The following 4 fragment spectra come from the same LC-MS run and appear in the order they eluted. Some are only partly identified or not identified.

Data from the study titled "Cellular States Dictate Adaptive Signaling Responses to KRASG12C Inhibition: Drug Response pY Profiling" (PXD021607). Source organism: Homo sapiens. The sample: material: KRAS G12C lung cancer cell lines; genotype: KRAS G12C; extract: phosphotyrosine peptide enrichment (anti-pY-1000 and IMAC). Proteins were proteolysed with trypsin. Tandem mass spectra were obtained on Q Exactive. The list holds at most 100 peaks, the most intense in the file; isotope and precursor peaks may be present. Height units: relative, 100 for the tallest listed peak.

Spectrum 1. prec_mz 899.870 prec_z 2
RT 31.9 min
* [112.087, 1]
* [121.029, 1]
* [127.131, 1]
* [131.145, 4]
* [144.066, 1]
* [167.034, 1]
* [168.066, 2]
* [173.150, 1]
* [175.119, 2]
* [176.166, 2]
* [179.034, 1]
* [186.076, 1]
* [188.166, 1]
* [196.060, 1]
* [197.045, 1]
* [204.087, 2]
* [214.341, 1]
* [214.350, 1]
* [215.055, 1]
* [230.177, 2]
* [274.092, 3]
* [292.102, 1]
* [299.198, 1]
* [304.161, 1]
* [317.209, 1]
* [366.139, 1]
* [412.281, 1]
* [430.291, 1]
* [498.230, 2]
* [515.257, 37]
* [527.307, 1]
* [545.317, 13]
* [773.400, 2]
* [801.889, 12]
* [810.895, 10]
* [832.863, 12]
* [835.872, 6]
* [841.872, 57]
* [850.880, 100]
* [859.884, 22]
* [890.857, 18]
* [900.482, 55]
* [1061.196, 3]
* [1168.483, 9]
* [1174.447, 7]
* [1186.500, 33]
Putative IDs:
  [+229.1629]-SLDNNY[+79.9663]ST[+79.9663]PNER | 0.80
  [+229.1629]-SLDNNY[+79.9663]S[+79.9663]TPNER | 0.10
  [+229.1629]-SLDNNYS[+79.9663]T[+79.9663]PNER | 0.05
Too few site-determining ions to place the modification firmly.
Organism: Homo sapiens
Labelled peaks, taking the likeliest candidate:
precursor-H3PO4^2	850.88
y4	515.26
b8-H3PO4	1186.50
precursor-H2O^2	890.86
b3	545.32
reporter ion	131.15
y4-NH3	498.23
b5	773.40
y1	175.12
b3-H2O	527.31
b2	430.29
y2	304.16
b1	317.21
b2-H2O	412.28
reporter ion	127.13
imm R-NH3	112.09

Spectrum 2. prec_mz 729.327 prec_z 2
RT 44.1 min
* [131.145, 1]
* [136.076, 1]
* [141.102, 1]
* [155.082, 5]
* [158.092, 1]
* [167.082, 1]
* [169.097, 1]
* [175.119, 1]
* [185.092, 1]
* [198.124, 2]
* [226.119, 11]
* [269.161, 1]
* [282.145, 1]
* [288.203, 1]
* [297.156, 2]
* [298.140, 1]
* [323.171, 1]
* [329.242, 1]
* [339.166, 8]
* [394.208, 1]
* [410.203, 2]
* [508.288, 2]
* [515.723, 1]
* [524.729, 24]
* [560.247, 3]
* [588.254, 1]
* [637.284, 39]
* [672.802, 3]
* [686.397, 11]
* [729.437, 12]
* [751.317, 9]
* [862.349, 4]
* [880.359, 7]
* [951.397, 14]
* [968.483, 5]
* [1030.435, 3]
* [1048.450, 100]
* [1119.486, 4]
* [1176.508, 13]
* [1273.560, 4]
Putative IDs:
  [+42.0106]-AAPGAPAEYGY[+79.9663]IR | 0.50
  [+42.0106]-AAPGAPAEY[+79.9663]GYIR | 0.50
Too few site-determining ions to place the modification firmly.
Organism: Homo sapiens
Labelled peaks, taking the likeliest candidate:
y8	1048.45
y11^2	637.28
y8^2	524.73
y7	951.40
y10	1176.51
APG internal	226.12
y5	751.32
b4	339.17
y6	880.36
PG internal	155.08
y6-H2O	862.35
y9	1119.49
y11	1273.56
y12^2	672.80
y9^2	560.25
y8-H2O	1030.44
APGA internal	297.16
b5	410.20
b3	282.15
y4	588.25
y1	175.12
PGAPA internal	394.21
PAE internal	298.14
AP internal	169.10
y8-H2O^2	515.72
AP-CO internal	141.10
y2	288.20
PGAP internal	323.17
b2	185.09
reporter ion	131.15
b2-H2O	167.08
y1-NH3	158.09
imm Y	136.08

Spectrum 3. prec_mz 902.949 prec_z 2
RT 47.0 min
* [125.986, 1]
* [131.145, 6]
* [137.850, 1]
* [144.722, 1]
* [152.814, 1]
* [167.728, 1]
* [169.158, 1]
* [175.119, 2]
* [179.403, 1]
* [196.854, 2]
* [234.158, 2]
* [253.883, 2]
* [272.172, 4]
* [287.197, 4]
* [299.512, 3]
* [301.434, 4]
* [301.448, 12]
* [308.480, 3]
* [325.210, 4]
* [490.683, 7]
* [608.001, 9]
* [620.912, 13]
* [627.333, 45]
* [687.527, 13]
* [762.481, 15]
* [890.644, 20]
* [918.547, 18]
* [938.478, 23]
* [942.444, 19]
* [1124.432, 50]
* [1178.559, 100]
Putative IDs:
  [+229.1629]-GGPADPVDY[+79.9663]LPAAPR | 0.90
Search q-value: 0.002
Organism: Homo sapiens
Stretches of unproven order: G1-D5, P6-D8, Y9-A13
Labelled peaks:
y10	1178.56
b5	627.33
b8	938.48
reporter ion	131.15
y2	272.17
y1	175.12

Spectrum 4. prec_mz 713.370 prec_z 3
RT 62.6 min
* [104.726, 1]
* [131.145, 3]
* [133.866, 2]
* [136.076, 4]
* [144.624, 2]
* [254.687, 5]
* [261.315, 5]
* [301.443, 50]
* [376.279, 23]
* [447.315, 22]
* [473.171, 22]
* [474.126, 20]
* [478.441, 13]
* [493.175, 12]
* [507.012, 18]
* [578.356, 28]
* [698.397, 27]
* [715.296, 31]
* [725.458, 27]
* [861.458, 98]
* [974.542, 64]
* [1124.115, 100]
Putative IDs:
  [+229.1629]-EEPIYIITEY[+79.9663]MAK[+229.1629] | 0.95
Organism: Homo sapiens
Stretches of unproven order: E1-I4, I7-Y10
Labelled peaks:
b5	861.46
b6	974.54
y3	578.36
b4	698.40
y1	376.28
y2	447.32
TEY[+79.9663] internal	474.13
imm Y	136.08
reporter ion	131.15